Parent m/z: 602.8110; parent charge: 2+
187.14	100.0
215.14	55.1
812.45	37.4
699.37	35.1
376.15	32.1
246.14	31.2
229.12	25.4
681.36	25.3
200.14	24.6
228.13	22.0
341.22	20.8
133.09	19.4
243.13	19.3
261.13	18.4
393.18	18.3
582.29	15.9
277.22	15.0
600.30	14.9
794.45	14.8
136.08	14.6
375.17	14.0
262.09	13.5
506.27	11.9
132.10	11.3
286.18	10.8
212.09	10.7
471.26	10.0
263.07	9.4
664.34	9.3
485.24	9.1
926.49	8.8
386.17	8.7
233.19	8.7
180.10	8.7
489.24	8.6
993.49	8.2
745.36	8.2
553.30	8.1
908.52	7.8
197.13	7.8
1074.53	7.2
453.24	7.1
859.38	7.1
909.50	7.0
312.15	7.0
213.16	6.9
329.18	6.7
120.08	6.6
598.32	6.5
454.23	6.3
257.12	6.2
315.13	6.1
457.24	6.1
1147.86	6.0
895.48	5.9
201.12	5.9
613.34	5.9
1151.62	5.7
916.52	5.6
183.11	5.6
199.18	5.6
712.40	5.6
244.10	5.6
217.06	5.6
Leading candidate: TLAGQEVLM(+15.99)NL
Assignment confidence: secure
Alternatives: none
PTMs: oxidation on M9; Theoretical neutral mass: 1203.6169 Da; Intensity explained: 64%; Cleavages seen: 8 of 10; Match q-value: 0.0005
Annotation: 132.10 y1, 187.14 a2, 197.13 b2-H2O, 213.16 VL internal, 215.14 b2, 228.13 y2-H2O, 229.12 y2-NH3, 246.14 y2, 257.12 AGQ internal, 261.13 LM(+15.99) internal, 262.09 M(+15.99)N internal, 286.18 b3, 315.13 GQE internal, 375.17 y3-H2O, 376.15 y3-NH3, 386.17 AGQE internal, 393.18 y3, 453.24 b5-H2O, 454.23 b5-NH3, 471.26 b5, 489.24 y4-NH3, 506.27 y4, 582.29 b6-H2O, 600.30 b6, 681.36 b7-H2O, 699.37 b7, 794.45 b8-H2O, 812.45 b8

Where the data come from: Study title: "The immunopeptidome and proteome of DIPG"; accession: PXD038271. The specimen is from Homo sapiens. Recorded for this sample: strain: SU-DIPG35; material: cultured cells; health: diffuse intrinsic pontine glioma; medium: tumor stem medium; extract: HLA-A2 peptide pull-down (BB7.2); method: Q Exactive Plus, nanoLC-MS/MS DDA. No digest: the peptides were measured without adding a protease.